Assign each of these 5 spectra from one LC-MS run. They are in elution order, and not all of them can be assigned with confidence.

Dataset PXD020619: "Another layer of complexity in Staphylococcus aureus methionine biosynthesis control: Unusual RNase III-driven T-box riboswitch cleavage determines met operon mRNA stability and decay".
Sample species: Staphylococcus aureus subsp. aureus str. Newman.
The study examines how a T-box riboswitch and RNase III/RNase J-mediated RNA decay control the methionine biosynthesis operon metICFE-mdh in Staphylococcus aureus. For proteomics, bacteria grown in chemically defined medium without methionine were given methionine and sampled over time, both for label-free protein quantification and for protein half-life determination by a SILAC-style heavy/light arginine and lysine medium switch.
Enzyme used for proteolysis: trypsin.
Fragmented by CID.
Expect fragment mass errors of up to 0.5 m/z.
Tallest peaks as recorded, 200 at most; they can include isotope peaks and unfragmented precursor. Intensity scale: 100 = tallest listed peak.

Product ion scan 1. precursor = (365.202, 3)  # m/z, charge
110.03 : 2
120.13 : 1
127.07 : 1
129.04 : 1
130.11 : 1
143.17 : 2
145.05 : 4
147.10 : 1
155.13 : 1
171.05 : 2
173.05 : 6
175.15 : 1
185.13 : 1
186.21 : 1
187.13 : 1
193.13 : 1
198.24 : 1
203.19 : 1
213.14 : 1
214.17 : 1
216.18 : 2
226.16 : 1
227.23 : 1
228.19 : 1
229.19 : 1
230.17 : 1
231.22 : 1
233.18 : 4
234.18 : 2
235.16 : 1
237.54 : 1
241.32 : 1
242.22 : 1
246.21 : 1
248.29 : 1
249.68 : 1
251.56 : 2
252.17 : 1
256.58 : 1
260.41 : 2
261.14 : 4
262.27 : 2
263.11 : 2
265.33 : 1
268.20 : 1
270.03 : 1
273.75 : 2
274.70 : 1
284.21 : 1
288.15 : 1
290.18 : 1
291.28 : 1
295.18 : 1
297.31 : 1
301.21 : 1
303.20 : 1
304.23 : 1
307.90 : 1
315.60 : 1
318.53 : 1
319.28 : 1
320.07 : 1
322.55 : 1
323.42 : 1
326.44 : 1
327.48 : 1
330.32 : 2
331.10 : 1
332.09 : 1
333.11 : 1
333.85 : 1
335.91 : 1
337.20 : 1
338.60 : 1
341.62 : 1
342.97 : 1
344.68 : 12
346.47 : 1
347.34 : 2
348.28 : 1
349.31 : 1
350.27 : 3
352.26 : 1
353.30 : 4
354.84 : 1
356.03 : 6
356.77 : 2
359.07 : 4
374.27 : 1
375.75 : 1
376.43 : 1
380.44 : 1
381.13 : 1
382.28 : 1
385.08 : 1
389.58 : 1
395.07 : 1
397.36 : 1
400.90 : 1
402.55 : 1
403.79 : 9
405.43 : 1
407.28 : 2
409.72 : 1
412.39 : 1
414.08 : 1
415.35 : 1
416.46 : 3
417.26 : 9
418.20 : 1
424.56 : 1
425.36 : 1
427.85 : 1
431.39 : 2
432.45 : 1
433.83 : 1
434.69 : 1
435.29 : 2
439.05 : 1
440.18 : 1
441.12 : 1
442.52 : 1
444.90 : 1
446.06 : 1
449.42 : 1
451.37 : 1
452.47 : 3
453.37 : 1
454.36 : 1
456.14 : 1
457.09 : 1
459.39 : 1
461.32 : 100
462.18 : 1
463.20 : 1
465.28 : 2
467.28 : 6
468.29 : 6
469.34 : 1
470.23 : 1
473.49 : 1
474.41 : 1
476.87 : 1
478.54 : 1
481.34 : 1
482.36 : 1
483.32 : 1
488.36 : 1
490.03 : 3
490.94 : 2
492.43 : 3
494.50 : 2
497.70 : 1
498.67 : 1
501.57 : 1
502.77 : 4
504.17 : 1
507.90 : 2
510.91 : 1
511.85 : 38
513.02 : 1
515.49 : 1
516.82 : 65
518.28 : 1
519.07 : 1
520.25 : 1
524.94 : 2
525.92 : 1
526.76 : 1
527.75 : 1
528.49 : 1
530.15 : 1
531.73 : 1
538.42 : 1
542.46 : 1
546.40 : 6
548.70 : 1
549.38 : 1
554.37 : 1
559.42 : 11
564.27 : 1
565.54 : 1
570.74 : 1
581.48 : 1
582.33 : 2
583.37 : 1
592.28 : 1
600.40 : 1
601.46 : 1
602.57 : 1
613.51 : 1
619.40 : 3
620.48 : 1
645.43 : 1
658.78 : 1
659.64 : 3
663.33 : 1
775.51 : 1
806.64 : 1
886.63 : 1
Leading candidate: ATDFIDK(+57.02)VK
Match probability: 70%
Peak annotations: b2 173.05, y6^2 403.79, b4-H2O 417.26, b4-H2O+i 418.20, y3 431.39, y3+i 432.45, b4 435.29, y7-H2O^2 452.47, y7^2 461.32, y8^2 511.85, y4 546.40, y5 659.64

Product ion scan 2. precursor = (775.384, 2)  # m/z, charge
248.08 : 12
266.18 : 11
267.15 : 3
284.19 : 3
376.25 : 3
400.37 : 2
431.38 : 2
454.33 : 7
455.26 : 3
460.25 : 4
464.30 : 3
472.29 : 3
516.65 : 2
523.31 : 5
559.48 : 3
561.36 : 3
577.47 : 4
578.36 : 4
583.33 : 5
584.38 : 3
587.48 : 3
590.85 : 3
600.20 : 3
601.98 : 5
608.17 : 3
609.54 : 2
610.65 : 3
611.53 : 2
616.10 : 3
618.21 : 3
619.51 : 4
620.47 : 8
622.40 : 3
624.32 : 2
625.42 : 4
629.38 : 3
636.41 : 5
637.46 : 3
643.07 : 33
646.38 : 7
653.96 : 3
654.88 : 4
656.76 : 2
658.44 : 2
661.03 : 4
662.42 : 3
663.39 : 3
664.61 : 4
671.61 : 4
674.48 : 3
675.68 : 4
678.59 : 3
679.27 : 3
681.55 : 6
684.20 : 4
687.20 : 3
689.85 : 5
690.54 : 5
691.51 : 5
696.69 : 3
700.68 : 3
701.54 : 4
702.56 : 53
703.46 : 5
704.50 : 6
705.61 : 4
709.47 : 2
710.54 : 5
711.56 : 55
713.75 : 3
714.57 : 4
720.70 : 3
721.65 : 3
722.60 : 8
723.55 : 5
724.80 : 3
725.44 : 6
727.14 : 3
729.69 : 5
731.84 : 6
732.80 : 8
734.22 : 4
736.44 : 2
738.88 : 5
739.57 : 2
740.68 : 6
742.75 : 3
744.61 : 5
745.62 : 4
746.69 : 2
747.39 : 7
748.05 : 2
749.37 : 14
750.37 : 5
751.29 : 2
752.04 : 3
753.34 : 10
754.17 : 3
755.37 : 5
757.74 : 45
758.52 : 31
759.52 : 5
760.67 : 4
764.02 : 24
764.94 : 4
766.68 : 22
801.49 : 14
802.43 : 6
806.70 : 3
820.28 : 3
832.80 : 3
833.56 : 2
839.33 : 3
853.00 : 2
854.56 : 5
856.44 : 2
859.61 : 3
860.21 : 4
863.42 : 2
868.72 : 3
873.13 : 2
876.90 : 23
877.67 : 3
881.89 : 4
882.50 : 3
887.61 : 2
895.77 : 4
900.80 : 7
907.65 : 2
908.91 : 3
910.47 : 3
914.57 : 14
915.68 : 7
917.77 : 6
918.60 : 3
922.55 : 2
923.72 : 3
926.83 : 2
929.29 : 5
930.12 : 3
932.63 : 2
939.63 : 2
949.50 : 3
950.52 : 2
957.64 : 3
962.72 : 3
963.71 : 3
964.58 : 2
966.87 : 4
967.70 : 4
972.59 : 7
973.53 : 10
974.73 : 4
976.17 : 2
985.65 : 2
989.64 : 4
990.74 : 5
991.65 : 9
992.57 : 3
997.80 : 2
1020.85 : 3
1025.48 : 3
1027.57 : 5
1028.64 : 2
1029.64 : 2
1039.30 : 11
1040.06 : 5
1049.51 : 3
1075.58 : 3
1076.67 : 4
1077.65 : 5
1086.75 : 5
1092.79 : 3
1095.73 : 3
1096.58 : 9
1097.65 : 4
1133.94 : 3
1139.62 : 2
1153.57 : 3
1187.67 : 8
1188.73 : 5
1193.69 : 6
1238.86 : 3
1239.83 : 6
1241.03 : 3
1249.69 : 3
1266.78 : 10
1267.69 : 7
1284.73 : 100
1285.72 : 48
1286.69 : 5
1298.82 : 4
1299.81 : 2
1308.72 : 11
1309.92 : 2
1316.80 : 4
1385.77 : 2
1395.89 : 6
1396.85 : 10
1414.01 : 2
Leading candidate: GAHPC(+57.02)IISMEGLEK(+8.01)
Match probability: 99%
PTMs: carbamidomethylation on C5 and a heavy SILAC label on K14; Monoisotopic mass: 1548.7520 Da; Matched intensity: 38%; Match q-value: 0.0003
Peak annotations: b3-H2O 248.08, b3 266.18, y2 284.19, y4 454.33, y4+i 455.26, b5 523.31, y5 583.33, y5+i 584.38, b6 636.41, y11^2 643.07, y12-H2O^2 702.56, y12^2 711.56, b7 749.37, b7+i 750.37, prec-H2O^2 766.68, y7 801.49, y7+i 802.43, y8 914.57, y8+i 915.68, b9-H2O 949.50, b9-H2O+i 950.52, b10 1096.58, b10+i 1097.65, b11 1153.57, y10 1187.67, y10+i 1188.73, b12 or y11-H2O 1266.78, y11 1284.73, y11+i 1285.72

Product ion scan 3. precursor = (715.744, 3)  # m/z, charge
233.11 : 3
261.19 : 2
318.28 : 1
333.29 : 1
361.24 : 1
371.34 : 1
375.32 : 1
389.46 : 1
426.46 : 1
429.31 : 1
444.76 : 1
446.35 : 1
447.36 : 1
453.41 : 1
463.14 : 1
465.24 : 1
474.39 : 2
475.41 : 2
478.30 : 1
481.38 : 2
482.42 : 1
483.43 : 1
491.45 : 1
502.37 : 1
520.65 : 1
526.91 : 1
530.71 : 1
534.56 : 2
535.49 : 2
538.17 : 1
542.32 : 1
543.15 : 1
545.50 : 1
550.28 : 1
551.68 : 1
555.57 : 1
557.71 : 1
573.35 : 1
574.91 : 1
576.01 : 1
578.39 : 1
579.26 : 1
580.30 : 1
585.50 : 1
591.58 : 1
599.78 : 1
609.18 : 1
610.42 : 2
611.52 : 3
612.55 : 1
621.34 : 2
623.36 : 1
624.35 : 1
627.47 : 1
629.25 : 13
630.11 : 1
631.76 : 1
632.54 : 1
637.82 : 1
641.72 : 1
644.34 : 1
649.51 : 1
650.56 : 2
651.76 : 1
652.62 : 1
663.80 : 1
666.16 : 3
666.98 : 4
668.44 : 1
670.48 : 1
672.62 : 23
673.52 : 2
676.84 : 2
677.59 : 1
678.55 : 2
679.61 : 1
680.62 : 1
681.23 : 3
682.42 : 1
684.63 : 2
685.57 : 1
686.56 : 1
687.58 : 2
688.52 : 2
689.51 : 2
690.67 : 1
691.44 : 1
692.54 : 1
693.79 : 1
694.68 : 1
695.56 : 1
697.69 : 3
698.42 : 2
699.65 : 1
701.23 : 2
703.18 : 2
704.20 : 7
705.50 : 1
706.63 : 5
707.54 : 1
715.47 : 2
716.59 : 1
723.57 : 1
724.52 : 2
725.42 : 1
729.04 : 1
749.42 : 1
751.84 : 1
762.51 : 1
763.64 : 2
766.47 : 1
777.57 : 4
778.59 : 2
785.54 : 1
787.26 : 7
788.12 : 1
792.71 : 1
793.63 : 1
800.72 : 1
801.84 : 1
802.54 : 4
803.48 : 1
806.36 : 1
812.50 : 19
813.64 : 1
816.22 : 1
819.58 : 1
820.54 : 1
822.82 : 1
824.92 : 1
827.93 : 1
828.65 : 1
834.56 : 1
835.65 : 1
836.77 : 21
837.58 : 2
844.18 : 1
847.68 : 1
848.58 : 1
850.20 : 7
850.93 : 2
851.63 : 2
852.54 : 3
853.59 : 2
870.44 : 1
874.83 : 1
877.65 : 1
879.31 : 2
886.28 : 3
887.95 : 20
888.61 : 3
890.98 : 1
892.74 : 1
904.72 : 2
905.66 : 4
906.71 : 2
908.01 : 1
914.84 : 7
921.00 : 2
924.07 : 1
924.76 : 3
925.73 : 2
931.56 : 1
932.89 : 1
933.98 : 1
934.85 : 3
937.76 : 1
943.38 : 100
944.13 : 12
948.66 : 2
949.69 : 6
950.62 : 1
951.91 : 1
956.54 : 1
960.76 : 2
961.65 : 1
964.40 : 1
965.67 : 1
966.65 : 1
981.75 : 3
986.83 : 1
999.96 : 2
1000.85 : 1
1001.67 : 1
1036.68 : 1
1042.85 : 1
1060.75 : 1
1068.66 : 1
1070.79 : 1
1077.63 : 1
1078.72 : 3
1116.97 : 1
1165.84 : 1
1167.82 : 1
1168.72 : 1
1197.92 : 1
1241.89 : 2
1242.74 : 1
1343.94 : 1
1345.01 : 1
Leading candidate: FIGGVVNDPH(+57.02)KPVVAILGGAK
Match probability: 40%
Competing matches: FIGGVVNDPHK(+57.02)PVVAILGGAK (30%)
Same sequence; the site is what is uncertain.
Peak annotations (best match): b5 474.39, y19^3 or y7 629.25, y13^2 672.62, y15^2 787.26, b8 802.54, b8+i 803.48, y16^2 836.77, y17^2 886.28, y18-H2O^2 905.66, y18^2 914.84, y10 924.76, y10+i 925.73, y19^2 943.38

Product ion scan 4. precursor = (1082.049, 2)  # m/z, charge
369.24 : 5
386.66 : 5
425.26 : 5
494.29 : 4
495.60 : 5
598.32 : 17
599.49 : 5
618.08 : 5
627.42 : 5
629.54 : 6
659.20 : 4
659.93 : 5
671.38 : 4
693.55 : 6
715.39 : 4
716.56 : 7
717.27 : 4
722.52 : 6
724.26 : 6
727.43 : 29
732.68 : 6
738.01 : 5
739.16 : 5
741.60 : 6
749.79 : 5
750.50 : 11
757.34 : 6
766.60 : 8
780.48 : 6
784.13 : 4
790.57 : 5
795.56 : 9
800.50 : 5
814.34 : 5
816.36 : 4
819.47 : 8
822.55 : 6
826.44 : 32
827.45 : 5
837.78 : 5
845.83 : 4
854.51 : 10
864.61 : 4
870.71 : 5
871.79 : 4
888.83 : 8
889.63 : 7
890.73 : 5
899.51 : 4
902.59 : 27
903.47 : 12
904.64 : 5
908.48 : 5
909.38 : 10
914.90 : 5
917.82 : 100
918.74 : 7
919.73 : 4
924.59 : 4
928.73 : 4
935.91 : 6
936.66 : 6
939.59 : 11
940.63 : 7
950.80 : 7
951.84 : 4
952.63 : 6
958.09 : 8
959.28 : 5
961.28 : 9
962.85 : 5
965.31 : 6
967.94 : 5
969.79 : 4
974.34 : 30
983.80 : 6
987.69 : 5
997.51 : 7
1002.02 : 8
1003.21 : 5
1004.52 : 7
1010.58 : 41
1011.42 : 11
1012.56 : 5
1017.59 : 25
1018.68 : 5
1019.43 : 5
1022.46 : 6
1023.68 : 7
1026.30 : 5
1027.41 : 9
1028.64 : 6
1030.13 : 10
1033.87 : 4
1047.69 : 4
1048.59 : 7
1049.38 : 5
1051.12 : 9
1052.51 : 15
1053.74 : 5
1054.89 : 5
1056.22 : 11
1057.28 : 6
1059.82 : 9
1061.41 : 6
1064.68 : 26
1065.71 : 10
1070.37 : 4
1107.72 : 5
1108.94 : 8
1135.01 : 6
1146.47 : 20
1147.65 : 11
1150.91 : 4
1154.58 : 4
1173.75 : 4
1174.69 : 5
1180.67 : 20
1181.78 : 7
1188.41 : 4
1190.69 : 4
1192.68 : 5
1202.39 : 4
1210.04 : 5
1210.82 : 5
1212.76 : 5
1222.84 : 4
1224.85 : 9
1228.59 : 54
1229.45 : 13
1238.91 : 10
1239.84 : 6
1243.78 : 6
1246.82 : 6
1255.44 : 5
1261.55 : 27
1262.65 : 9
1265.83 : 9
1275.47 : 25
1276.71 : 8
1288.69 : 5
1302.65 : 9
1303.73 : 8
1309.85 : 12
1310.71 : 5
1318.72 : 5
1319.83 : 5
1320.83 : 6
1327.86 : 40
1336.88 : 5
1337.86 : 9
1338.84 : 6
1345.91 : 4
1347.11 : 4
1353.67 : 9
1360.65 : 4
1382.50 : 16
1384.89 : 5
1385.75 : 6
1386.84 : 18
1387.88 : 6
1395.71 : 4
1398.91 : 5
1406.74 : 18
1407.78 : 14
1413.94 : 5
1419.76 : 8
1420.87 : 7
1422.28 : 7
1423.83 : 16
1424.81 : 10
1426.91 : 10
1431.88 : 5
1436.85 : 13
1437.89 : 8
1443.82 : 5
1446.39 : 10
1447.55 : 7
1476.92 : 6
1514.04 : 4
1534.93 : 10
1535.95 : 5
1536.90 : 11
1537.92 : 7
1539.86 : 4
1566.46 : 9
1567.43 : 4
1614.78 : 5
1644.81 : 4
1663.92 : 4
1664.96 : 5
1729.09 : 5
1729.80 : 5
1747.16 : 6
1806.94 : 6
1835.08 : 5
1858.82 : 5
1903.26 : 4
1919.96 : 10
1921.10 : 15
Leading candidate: (+57.02)-ISEIEKMEEDGLFEVLPK
Match probability: 15%
Competing matches: ISEIE(+57.02)KMEEDGLFEVLPK (10%)
Same sequence; the site is what is uncertain.
Peak annotations (best match): b3-H2O 369.24, b6 757.34, b14^2 854.51, y8 902.59, y8+i 903.47, y9 or b8 1017.59, b9 or y10 1146.47, b10 1261.55, b10+i 1262.65, y11 1275.47, b11 1318.72, b11+i 1319.83, y12 1406.74, y12+i 1407.78, y13 1534.93, y13+i 1535.95, y14 1663.92, y14+i 1664.96, b15 1806.94, b16 1919.96, b16+i 1921.10

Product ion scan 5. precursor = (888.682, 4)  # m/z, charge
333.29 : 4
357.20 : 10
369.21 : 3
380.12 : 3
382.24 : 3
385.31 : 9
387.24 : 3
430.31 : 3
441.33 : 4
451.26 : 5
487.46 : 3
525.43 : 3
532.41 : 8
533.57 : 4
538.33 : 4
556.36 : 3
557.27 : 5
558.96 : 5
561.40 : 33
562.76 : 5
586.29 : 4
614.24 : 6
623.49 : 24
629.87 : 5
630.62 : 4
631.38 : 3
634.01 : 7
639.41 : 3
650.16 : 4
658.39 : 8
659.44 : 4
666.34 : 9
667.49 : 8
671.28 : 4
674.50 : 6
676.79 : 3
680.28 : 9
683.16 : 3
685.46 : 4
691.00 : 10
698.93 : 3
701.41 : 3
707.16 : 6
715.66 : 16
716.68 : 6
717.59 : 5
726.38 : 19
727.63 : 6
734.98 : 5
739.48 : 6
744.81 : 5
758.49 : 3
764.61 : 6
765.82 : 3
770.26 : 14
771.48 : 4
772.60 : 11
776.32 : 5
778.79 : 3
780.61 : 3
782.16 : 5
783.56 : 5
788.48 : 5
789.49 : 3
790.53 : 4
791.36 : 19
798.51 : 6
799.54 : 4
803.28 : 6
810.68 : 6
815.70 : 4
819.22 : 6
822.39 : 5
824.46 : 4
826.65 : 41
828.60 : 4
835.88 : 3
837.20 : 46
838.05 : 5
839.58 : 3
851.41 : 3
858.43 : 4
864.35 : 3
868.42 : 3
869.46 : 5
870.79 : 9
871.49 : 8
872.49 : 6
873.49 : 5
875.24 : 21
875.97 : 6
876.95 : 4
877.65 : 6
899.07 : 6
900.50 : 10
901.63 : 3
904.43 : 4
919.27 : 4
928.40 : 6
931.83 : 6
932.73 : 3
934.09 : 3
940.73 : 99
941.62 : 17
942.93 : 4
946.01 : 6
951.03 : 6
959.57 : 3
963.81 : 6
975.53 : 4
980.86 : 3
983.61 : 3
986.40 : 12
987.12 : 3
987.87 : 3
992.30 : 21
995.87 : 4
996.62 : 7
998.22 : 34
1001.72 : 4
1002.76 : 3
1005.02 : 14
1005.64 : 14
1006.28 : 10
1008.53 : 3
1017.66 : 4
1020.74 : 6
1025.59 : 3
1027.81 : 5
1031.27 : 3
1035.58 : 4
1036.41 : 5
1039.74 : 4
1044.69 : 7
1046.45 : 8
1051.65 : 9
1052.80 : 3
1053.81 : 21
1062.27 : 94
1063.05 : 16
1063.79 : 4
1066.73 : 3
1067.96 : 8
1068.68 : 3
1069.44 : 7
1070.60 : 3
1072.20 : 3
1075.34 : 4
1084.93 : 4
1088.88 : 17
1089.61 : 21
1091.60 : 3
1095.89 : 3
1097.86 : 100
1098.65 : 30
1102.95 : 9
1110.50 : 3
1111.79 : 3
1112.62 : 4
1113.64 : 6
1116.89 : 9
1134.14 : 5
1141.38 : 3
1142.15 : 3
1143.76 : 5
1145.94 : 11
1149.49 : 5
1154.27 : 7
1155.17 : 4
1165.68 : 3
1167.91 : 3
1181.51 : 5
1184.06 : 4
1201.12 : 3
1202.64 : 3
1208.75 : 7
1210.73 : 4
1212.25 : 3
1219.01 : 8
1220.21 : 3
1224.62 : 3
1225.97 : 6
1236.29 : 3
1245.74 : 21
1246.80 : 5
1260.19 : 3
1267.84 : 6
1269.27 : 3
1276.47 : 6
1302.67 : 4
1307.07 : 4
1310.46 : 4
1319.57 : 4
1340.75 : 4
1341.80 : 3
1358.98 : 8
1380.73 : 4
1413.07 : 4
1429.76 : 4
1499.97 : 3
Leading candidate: (+57.02)-FKEVPELTDEIANELDAEANTVDEYKENLR
Match probability: 50%
Competing matches: FK(+57.02)EVPELTDEIANELDAEANTVDEYKENLR (10%); FKE(+57.02)VPELTDEIANELDAEANTVDEYKENLR (5%)
Same sequence; the site is what is uncertain.
Peak annotations (best match): b2 333.29, y3-NH3 or b6-H2O^2 385.31, b4 561.40, b10^2 623.49, b5 658.39, b11^2 680.28, y11^2 691.00, b12^2 715.66, y12^2 or y19-H2O^3 726.38, b13^2 772.60, y6 822.39, y14^2 826.65, b14^2 837.20, b7 900.50, b7+i 901.63, y16^2 940.73, b17^2 986.40, y26^3 998.22, y17^2 1005.02, y18^2 1062.27, y19^2 1097.86, y9 1165.68, y21^2 1219.01, b10 1245.74, b10+i 1246.80, y11 1380.73, b12 1429.76